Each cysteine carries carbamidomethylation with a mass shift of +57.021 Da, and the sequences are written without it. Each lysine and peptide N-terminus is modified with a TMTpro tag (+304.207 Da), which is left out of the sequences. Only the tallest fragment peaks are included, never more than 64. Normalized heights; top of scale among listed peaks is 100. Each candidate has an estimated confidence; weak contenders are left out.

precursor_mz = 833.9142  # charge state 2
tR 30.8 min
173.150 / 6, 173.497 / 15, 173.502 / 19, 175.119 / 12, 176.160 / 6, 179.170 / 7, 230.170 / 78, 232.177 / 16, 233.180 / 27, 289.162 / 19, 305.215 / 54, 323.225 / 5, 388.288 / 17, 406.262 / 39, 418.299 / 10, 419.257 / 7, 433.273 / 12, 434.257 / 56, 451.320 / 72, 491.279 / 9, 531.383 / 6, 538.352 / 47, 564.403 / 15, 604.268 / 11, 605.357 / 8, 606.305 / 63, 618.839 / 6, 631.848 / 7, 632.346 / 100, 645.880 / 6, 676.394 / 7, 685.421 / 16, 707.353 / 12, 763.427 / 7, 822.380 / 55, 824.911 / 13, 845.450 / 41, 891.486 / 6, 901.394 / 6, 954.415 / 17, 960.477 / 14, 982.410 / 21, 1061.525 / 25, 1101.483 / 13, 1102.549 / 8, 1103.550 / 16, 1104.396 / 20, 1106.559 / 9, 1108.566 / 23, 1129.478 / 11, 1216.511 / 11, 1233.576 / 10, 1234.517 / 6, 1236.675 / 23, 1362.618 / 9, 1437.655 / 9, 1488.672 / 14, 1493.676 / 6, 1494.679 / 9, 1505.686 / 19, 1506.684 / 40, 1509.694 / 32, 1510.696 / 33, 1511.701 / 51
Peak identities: 305.215 tag ion, 406.262 a1, 434.257 b1, 451.320 y1, 491.279 b2, 538.352 y2, 606.305 b3, 685.421 y3, 707.353 b4, 822.380 b5, 824.911 p-H2O++, 845.450 y4, 954.415 a6, 960.477 y5, 982.410 b6, 1061.525 y6, 1101.483 a7, 1129.478 b7, 1216.511 b8, 1233.576 y8
Possible sequences:
* EGDTDCFSK (confidence 99%)
PTMs: only the fixed ones | Formula: C58[13C]14H113N13[15N]4O25S | Calculated monoisotopic mass: 1665.8165 Da | Protein match: Oligophrenin-1 (Ophn1, P0CAX5) | Organism: Rattus norvegicus | Stretches of unproven order: none

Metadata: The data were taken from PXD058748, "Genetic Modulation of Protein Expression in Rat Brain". Biological source: Rattus norvegicus. Sample details: material: whole brain. The protein sample was treated with trypsin for digestion. Instrument: Orbitrap Fusion (fragmentation by HCD).